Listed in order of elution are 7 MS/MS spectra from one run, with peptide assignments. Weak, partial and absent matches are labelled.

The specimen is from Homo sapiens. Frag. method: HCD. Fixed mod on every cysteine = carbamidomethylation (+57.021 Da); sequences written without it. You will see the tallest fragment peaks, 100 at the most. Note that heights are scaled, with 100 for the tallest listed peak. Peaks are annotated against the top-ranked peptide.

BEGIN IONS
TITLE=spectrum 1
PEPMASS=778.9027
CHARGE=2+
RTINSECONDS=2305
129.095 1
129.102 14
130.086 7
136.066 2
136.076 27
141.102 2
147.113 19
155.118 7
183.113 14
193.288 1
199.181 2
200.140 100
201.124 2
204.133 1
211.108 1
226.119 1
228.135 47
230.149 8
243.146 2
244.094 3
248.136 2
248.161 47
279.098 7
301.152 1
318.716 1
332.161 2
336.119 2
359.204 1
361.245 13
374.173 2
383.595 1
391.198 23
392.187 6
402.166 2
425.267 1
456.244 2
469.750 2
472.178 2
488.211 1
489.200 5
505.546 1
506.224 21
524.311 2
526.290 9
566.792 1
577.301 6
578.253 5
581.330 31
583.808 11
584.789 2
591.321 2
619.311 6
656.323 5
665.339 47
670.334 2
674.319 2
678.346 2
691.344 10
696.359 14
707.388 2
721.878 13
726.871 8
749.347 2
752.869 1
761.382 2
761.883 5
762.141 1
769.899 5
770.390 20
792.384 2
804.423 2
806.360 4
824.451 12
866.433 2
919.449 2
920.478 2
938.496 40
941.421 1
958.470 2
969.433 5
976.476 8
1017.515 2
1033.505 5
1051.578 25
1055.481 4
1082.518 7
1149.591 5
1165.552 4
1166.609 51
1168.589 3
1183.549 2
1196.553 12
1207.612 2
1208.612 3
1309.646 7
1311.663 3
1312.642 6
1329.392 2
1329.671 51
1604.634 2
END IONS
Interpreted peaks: 147.11 = y1 +K, 248.16 = y2 +T, 361.25 = y3 +I, 524.31 = y4 +Y, 581.33 = y5 +G, 696.36 = y6 +D, 824.45 = y7 +K, 938.50 = y8 +N, 469.75 = y8(2+), 1051.58 = y9 +I, 526.29 = y9(2+), 1166.61 = y10 +D, 583.81 = y10(2+), 1329.67 = y11 +Y, 665.34 = y11(2+), 721.88 = y12(2+) +L, 228.14 = b2 +NL, 391.20 = b3 +Y, 506.22 = b4 +D, 619.31 = b5 +I, 976.48 = b8 +NKD, 1033.51 = b9 +G, 1196.55 = b10 +Y, 1309.65 = b11 +I, 129.10 = y1-18, 130.09 = y1-17, 230.15 = y2-18, 678.35 = y6-18, 920.48 = y8-18, 1149.59 = y10-17, 1311.66 = y11-18, 1312.64 = y11-17, 211.11 = b2-17, 374.17 = b3-17, 488.21 = b4-18, 489.20 = b4-17, 958.47 = b8-18, 200.14 = a2, 769.90 = precursor-18(2+), 770.39 = precursor-17(2+), 243.15 = int. NK, 279.10 = int. YD, 301.15 = int. KDG, 336.12 = int. DGY, 136.08 = immonium Y
Sequence: NLYDINKDGYITK 99%

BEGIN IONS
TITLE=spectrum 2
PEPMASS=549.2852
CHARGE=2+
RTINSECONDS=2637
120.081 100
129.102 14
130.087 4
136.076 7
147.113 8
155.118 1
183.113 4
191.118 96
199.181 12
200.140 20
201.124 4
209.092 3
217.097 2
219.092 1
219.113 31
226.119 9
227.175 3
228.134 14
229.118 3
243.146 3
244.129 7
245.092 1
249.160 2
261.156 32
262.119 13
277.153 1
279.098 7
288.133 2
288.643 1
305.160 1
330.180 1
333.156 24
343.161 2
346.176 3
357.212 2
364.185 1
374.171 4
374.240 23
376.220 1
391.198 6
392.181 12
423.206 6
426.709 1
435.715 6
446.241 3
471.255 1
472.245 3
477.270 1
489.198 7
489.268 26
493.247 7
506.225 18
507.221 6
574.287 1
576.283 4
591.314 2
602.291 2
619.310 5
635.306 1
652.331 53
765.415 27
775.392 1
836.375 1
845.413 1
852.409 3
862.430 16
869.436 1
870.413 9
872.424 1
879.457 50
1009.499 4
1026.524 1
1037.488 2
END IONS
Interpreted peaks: 147.11 = y1 +K, 261.16 = y2 +N, 374.24 = y3 +L, 489.27 = y4 +D, 652.33 = y5 +Y, 765.42 = y6 +L, 879.46 = y7 +N, 1026.52 = y8 +F, 219.11 = b2 +AF, 333.16 = b3 +N, 446.24 = b4 +L, 129.10 = y1-18, 130.09 = y1-17, 243.15 = y2-18, 244.13 = y2-17, 357.21 = y3-17, 471.26 = y4-18, 472.25 = y4-17, 635.31 = y5-17, 862.43 = y7-17, 1009.50 = y8-17, 191.12 = a2, 305.16 = a3, 200.14 = int. NL-28, 201.12 = int. DL-28, 228.13 = int. NL, 229.12 = int. DL, 249.16 = int. LY-28, 262.12 = int. FN, 277.15 = int. LY, 279.10 = int. YD, 343.16 = int. DLN, 391.20 = int. NLY, 392.18 = int. LYD, 506.23 = int. NLYD, 120.08 = immonium F, 136.08 = immonium Y
Sequence: AFNLYDLNK 50%; alternatively AFNLYDINK 50%
Leucine and isoleucine cannot be told apart here.

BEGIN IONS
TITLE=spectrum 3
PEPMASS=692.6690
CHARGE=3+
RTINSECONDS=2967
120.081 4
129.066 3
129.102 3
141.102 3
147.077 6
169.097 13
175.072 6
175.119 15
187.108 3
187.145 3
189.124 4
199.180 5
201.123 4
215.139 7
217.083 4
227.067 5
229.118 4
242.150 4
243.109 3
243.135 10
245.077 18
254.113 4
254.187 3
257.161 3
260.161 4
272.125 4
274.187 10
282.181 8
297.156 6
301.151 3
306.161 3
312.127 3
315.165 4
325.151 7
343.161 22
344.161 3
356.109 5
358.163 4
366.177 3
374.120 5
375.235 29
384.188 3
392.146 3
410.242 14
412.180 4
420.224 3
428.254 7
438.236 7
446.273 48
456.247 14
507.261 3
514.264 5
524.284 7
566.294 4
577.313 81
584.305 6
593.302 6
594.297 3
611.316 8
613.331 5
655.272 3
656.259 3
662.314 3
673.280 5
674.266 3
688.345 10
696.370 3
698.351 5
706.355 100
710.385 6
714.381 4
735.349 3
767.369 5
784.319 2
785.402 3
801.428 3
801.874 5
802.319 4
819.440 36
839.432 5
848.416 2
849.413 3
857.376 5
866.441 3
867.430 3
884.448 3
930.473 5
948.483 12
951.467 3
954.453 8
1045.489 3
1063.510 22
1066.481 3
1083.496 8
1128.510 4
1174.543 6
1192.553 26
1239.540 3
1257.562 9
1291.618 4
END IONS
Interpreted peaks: 175.12 = y1 +R, 274.19 = y2 +V, 375.24 = y3 +T, 446.27 = y4 +A, 577.31 = y5 +M, 706.36 = y6 +E, 819.44 = y7 +L, 948.48 = y8 +E, 1063.51 = y9 +D, 1192.55 = y10 +E, 1291.62 = y11 +V, 867.43 = y15(2+), 951.47 = y17(2+) +PA, 175.07 = b2 +SS, 272.13 = b3 +P, 343.16 = b4 +A, 456.25 = b5 +I, 584.31 = b6 +Q, 698.35 = b7 +N, 884.45 = b9 +SV, 1128.51 = b11 +ED, 1257.56 = b12 +E, 257.16 = y2-17, 688.35 = y6-18, 801.43 = y7-18, 930.47 = y8-18, 1174.54 = y10-18, 801.87 = y14-18(2+), 254.11 = b3-18, 325.15 = b4-18, 438.24 = b5-18, 566.29 = b6-18, 767.37 = b8-18, 866.44 = b9-18, 1239.54 = b12-18, 147.08 = a2, 315.17 = a4, 428.25 = a5, 141.10 = int. PA-28, 169.10 = int. PA, 187.11 = int. SV, 201.12 = int. TV, 215.14 = int. EL-28, 217.08 = int. ED-28, 227.07 = int. ED-18, 229.12 = int. VE, 242.15 = int. IQ, 243.11 = int. QN, 243.14 = int. EL, 245.08 = int. ED, 282.18 = int. PAI, 301.15 = int. NSV, 356.11 = int. EDE-18, 358.16 = int. DEL, 374.12 = int. EDE, 410.24 = int. PAIQ, 524.28 = int. PAIQN, 611.32 = int. PAIQNS
Sequence: SSPAIQNSVEDELEMATVR 99%

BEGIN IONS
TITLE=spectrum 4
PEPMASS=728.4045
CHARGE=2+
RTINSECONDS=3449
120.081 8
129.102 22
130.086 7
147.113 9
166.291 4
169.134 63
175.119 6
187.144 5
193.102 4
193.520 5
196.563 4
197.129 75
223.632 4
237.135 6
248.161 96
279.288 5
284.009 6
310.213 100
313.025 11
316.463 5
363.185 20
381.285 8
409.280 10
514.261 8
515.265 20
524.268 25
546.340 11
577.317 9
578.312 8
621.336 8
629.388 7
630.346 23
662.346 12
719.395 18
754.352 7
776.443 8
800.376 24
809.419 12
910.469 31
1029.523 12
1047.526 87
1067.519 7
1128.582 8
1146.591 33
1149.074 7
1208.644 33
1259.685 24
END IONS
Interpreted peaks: 147.11 = y1 +K, 248.16 = y2 +T, 363.19 = y3 +D, 662.35 = y5 +WI, 809.42 = y6 +F, 910.47 = y7 +T, 1047.53 = y8 +H, 524.27 = y8(2+), 1146.59 = y9 +V, 1259.69 = y10 +L, 630.35 = y10(2+), 197.13 = b2 +PV, 310.21 = b3 +L, 409.28 = b4 +V, 546.34 = b5 +H, 1208.64 = b10, 129.10 = y1-18, 130.09 = y1-17, 1029.52 = y8-18, 515.27 = y8-18(2+), 1128.58 = y9-18, 621.34 = y10-18(2+), 776.44 = b7-18, 169.13 = a2, 381.29 = a4, 719.40 = precursor-18(2+), 237.14 = int. VH, 120.08 = immonium F
Sequence: PVLVHTFWIDTK 99%

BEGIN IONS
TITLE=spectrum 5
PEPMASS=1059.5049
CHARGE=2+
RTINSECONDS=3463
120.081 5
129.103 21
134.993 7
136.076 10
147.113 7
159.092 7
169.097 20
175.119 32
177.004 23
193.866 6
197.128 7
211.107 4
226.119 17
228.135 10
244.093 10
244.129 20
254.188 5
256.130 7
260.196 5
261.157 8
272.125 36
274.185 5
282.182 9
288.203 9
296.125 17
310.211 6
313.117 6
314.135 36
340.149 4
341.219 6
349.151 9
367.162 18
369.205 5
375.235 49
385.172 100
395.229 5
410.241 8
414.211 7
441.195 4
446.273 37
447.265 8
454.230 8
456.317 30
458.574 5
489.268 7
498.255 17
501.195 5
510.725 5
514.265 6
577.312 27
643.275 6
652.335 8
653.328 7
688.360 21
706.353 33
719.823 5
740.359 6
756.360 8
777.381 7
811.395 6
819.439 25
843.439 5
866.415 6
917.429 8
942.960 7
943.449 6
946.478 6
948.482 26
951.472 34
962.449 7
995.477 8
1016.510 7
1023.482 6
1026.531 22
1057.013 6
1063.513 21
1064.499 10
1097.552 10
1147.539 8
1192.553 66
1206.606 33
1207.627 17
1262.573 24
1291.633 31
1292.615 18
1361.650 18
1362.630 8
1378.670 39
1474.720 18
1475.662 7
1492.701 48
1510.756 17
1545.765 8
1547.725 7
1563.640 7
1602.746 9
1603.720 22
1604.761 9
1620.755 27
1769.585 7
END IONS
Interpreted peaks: 175.12 = y1 +R, 274.19 = y2 +V, 375.24 = y3 +T, 446.27 = y4 +A, 577.31 = y5 +M, 706.35 = y6 +E, 819.44 = y7 +L, 948.48 = y8 +E, 1063.51 = y9 +D, 1192.55 = y10 +E, 1291.63 = y11 +V, 1492.70 = y13 +NS, 1620.76 = y14 +Q, 951.47 = y17(2+) +PAI, 314.14 = b3 +[+42.0106]-SSP, 385.17 = b4 +A, 498.26 = b5 +I, 740.36 = b7 +QN, 1475.66 = y13-17, 1602.75 = y14-18, 1603.72 = y14-17, 942.96 = y17-17(2+), 296.13 = b3-18, 367.16 = b4-18, 169.10 = int. PA, 256.13 = int. SPA, 282.18 = int. PAI, 410.24 = int. PAIQ
Sequence: [+42.0106]-SSPAIQNSVEDELEMATVR 99%

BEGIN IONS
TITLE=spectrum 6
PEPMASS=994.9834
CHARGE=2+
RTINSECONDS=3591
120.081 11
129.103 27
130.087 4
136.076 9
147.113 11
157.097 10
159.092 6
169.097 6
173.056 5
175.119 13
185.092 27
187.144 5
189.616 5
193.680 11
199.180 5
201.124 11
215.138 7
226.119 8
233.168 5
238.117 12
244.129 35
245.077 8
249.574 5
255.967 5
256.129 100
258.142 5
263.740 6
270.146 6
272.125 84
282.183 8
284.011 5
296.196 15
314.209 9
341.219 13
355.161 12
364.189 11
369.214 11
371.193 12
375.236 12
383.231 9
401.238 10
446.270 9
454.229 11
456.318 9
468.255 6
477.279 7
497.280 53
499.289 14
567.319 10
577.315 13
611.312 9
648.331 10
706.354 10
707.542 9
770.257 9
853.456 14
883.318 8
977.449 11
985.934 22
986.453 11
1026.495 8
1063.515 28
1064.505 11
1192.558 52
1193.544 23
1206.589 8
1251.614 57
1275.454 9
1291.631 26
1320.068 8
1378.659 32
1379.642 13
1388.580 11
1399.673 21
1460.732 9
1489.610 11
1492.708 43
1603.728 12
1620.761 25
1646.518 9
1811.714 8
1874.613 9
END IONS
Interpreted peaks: 175.12 = y1 +R, 375.24 = y3 +TV, 446.27 = y4 +A, 577.32 = y5 +M, 706.35 = y6 +E, 1063.52 = y9 +DEL, 1192.56 = y10 +E, 1291.63 = y11 +V, 1378.66 = y12 +S, 1492.71 = y13 +N, 1620.76 = y14 +Q, 185.09 = b2 +SP, 256.13 = b3 +A, 369.21 = b4 +I, 497.28 = b5 +Q, 611.31 = b6 +N, 1603.73 = y14-17, 238.12 = b3-18, 157.10 = a2, 341.22 = a4, 169.10 = int. PA, 201.12 = int. TV, 245.08 = int. ED, 282.18 = int. PAI
Sequence: SPAIQNSVEDELEMATVR 99%

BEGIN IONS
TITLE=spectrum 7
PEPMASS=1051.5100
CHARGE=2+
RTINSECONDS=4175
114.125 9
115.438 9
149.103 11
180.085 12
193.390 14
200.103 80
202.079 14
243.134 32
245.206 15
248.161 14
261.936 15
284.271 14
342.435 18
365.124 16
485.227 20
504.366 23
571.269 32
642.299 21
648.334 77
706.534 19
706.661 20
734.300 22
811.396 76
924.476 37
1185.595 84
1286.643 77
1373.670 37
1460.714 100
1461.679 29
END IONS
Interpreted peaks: 248.16 = y2 +TK, 648.33 = y6, 811.40 = y7 +Y, 924.48 = y8 +L, 1185.60 = y11 +GGF, 1286.64 = y12 +T, 1373.67 = y13 +S, 1460.71 = y14 +S, 200.10 = b2 +AQ, 571.27 = b5 +LEE, 642.30 = b6 +A, 243.13 = int. LE
Sequence: AQLEEASSTGGFLYAQNSTK 99%